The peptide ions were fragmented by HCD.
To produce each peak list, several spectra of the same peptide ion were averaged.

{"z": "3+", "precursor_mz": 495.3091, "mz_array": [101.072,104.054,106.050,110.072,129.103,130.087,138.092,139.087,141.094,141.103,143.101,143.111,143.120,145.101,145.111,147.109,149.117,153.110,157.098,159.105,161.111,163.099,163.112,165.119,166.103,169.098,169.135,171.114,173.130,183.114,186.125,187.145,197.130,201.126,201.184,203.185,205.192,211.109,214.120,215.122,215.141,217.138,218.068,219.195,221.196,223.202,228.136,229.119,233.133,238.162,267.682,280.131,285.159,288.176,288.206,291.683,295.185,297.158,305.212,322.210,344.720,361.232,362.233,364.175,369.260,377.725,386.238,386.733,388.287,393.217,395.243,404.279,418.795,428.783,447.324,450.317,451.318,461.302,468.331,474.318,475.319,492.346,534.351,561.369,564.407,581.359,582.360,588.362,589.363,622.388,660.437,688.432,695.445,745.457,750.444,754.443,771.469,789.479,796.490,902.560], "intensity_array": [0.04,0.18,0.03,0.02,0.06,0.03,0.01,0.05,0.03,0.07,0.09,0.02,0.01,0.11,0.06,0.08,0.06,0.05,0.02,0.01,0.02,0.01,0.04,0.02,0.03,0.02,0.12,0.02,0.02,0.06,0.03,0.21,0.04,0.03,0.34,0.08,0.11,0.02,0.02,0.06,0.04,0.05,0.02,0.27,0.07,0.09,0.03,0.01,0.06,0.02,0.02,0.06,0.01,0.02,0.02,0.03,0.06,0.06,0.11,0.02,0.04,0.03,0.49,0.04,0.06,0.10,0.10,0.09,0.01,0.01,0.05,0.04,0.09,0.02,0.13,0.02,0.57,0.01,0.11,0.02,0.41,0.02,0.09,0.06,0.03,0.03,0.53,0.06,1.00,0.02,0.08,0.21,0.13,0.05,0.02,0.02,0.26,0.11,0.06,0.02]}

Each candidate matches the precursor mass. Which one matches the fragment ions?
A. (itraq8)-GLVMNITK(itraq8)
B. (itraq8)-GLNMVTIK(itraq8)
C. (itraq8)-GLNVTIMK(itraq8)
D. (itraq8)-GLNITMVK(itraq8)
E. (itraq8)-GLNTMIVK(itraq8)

(itraq8)-GLNVTIMK(itraq8), candidate C.

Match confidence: 0.99
Peak annotations:
589.36: b3
451.32: y1
582.36: y2
362.23: b1
475.32: b2
771.47: b5-H2O
187.15: int TI-CO
688.43: b4
104.05: immonium M
695.45: y3
447.32: a2
789.48: b5
305.21: cleaved tag
660.44: a4
561.37: a3
796.49: y4
183.11: int VT-H2O
197.13: int TI-H2O
215.14: int TI
228.14: int LN
201.13: int VT
291.68: y2^2+
186.13: int NV-CO
214.12: int NV
902.56: b6
173.13: int VT-CO